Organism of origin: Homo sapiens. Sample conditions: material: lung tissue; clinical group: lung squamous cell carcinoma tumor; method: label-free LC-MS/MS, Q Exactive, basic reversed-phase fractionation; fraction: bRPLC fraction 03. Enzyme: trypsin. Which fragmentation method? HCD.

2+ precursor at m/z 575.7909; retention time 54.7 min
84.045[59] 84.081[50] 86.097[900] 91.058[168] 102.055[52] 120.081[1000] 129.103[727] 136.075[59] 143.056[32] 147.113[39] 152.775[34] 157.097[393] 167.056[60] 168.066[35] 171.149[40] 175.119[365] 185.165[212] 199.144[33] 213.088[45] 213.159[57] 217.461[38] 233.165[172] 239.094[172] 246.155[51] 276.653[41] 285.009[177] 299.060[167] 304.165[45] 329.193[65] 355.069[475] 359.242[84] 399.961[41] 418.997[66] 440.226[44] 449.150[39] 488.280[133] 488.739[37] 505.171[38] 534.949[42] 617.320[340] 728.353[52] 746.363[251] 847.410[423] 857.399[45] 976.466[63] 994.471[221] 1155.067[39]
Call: [Carbamyl]-LFTEEELAR (high)
Modifications: carbamylation on the N-terminus | Mass error: +0.6 ppm | Intensity explained: 67% | Cleavages seen: 8 of 8 | From protein: Neudesin (NENF, Q9UMX5) | Location: 46-54 | Measured neutral mass: 1149.567 Da
Ion assignments: {"120.081": "immonium F", "86.097": "immonium L/I", "129.103": "a1+", "847.410": "y7+", "157.097": "b1+", "175.119": "y1+", "617.320": "y5+", "746.363": "y6+", "994.471": "y8+", "488.280": "y4+", "359.242": "y3+", "976.466": "b8+", "84.045": "immonium E-H2O", "728.353": "y6-H2O+", "102.055": "immonium E", "246.155": "y2+", "304.165": "b2+", "488.739": "y8-H2O++"}